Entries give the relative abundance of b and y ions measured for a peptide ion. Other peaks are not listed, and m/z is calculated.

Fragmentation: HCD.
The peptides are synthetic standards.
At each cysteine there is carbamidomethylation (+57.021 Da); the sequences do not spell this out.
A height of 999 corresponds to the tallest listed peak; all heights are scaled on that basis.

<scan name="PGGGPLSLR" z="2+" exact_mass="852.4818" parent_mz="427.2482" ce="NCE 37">
<mz_values>155.081 175.119 212.103 269.124 288.203 293.190 366.177 375.235 488.319 585.372 642.393 699.415 756.436</mz_values>
<intensity_values>173 161 95 73 27 26 13 65 35 108 88 265 999</intensity_values>
<ann>"b_2" "y_1" "b_3" "b_4" "y_2" "y_5++" "b_5" "y_3" "y_4" "y_5" "y_6" "y_7" "y_8"</ann>
</scan>

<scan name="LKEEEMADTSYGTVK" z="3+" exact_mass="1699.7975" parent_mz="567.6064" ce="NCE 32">
<mz_values>147.113 242.186 246.181 284.160 315.161 347.229 371.229 378.200 404.250 416.199 473.713 500.271 567.314 629.314 654.346 755.393 760.355 831.392 870.420 941.457 946.419</mz_values>
<intensity_values>140 96 51 17 18 22 41 113 122 25 21 19 999 96 219 416 85 42 173 68 57</intensity_values>
<ann>"y_1" "b_2" "y_2" "y_5++" "b_5++" "y_3" "b_3" "y_7++" "y_4" "b_7++" "b_8++" "b_4" "y_5" "b_5" "y_6" "y_7" "b_6" "b_7" "y_8" "y_9" "b_8"</ann>
</scan>

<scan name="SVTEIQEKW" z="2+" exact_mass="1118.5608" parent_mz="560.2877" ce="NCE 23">
<mz_values>187.108 205.097 288.155 295.650 333.192 352.192 416.714 417.198 458.243 462.235 467.237 516.772 530.282 590.293 658.341 703.377 787.383 832.420 915.478 933.468 1032.536</mz_values>
<intensity_values>999 430 195 1 178 15 5 167 111 132 701 32 97 207 38 212 85 159 122 878 3</intensity_values>
<ann>"b_2" "y_1" "b_3" "y_4++" "y_2" "y_5++" "y_6++" "b_4" "b_8++" "y_3" "y_7++" "y_8++" "b_5" "y_4" "b_6" "y_5" "b_7" "y_6" "b_8" "y_7" "y_8"</ann>
</scan>

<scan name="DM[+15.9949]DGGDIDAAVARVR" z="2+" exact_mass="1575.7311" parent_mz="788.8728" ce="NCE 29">
<mz_values>175.119 263.070 274.187 371.738 378.097 429.251 430.288 435.118 485.793 492.139 501.326 543.307 571.817 600.328 607.166 657.842 671.431 720.250 731.359 742.468 835.277 857.495 906.315 970.579 977.352 1085.606 1142.628 1199.649 1303.558 1314.676 1402.627</mz_values>
<intensity_values>125 55 34 498 32 38 11 8 617 20 26 18 20 999 55 98 24 22 390 281 43 40 6 26 7 6 5 11 8 9 17</intensity_values>
<ann>"y_1" "b_2" "y_2" "y_7++" "b_3" "y_8++" "y_3" "b_4" "y_9++" "b_5" "y_4" "y_10++" "y_11++" "y_12++" "b_6" "y_13++" "y_6" "b_7" "y_14++" "y_7" "b_8" "y_8" "b_9" "y_9" "b_10" "y_10" "y_11" "y_12" "b_13" "y_13" "b_14"</ann>
</scan>

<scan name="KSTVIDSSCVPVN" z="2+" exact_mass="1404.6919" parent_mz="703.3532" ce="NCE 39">
<mz_values>133.061 216.134 232.129 329.182 416.250 529.334 644.361 731.393 818.425 978.456 1077.525</mz_values>
<intensity_values>332 83 185 999 168 226 365 108 129 280 166</intensity_values>
<ann>"y_1" "b_2" "y_2" "y_3" "b_4" "b_5" "b_6" "b_7" "b_8" "b_9" "b_10"</ann>
</scan>

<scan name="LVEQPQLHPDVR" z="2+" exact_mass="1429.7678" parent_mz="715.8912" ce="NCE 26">
<mz_values>175.119 213.160 274.187 342.202 389.214 470.261 481.264 486.267 545.294 609.815 623.326 659.349 695.372 736.410 808.456 864.469 945.515 961.521 1089.580 1157.595 1218.623 1256.663</mz_values>
<intensity_values>47 183 610 102 19 146 276 423 98 265 253 76 32 76 75 47 322 999 60 293 118 26</intensity_values>
<ann>"y_1" "b_2" "y_2" "b_3" "y_3" "b_4" "y_8++" "y_4" "y_9++" "y_10++" "y_5" "y_11++" "b_6" "y_6" "b_7" "y_7" "b_8" "y_8" "y_9" "b_10" "y_10" "b_11"</ann>
</scan>